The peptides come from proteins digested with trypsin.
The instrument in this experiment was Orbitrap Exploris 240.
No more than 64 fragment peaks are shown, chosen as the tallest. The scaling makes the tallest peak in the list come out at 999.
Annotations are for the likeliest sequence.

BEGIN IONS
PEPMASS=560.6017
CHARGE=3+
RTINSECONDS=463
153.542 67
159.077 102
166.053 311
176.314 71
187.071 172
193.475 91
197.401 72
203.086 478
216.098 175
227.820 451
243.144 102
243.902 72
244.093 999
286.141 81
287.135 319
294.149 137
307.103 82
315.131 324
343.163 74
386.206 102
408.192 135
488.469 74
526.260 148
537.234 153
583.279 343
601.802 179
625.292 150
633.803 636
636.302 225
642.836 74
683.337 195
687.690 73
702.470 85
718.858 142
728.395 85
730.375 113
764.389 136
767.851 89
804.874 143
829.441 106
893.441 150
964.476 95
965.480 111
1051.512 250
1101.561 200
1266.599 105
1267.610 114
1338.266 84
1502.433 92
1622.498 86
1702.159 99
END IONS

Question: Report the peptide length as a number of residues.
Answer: 16 residues.

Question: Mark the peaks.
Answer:
- 166.053: y1
- 294.149: y2
- 408.192: y3
- 537.234: y4
- 636.302: y5
- 893.441: y7
- 964.476: y8
- 1051.512: y9
- 526.260: y9^2+
- 583.279: y10^2+
- 1266.599: y11
- 633.803: y11^2+
- 683.337: y12^2+
- 718.858: y13^2+
- 804.874: y15^2+
- 244.093: b3
- 315.131: b4
- 829.441: y7-CH4SO
- 1101.561: y10-CH4SO
- 601.802: y11-CH4SO^2+
- 625.292: y11-NH3^2+
- 767.851: y14-NH3^2+
- 216.098: a3
- 287.135: a4
- 159.077: int SA
- 187.071: int DA
- 243.144: int NK
- 286.141: int DAV
- 343.163: int VEN
- 386.206: int AVTN
- 965.480: y8 M+1
- 1267.610: y11 M+1

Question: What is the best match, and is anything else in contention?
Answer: AGDAVTNSAEKVENKM[Oxidation]
P(correct): 0.99